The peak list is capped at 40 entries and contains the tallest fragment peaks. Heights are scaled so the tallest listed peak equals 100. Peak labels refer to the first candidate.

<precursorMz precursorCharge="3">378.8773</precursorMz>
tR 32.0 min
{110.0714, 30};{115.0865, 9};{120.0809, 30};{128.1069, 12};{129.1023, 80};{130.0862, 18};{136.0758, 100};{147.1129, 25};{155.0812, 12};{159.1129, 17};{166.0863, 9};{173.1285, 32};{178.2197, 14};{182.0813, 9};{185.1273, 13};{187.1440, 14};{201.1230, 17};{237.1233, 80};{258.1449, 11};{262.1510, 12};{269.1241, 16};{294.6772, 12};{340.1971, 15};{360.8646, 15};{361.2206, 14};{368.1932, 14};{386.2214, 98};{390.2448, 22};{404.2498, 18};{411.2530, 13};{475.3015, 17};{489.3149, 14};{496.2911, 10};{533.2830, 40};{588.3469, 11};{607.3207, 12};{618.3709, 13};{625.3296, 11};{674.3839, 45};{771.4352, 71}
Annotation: 129.1023 -> y1-H2O, 130.0862 -> y1-NH3, 136.0758 -> immonium Y, 147.1129 -> y1, 155.0812 -> PG internal, 173.1285 -> a2, 201.1230 -> b2, 258.1449 -> y2-H2O, 269.1241 -> PGN internal, 368.1932 -> PGNV internal, 386.2214 -> y7²⁺, 404.2498 -> y3, 496.2911 -> PGNVK internal, 625.3296 -> PGNVKE internal, 674.3839 -> y6, 771.4352 -> y7
Candidates:
  VTYPGNVKEK (near certain)
Molecular formula: C51H83N13O16 | Calculated mass: 1133.6081 Da | Error: +1.8 ppm | Organism: Homo sapiens | Observed mass: 1133.610 Da

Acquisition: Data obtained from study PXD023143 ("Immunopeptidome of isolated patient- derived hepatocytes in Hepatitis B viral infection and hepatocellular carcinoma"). The sample is from Homo sapiens. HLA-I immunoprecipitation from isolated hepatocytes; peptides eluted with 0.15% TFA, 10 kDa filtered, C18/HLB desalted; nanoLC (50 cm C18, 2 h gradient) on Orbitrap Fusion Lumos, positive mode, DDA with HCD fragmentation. Recorded for this sample: extract: HLA-I bound peptides (immunoprecipitation). There was no protease digestion in this experiment. Spectra were acquired by HCD fragmentation; the instrument was Orbitrap Fusion Lumos.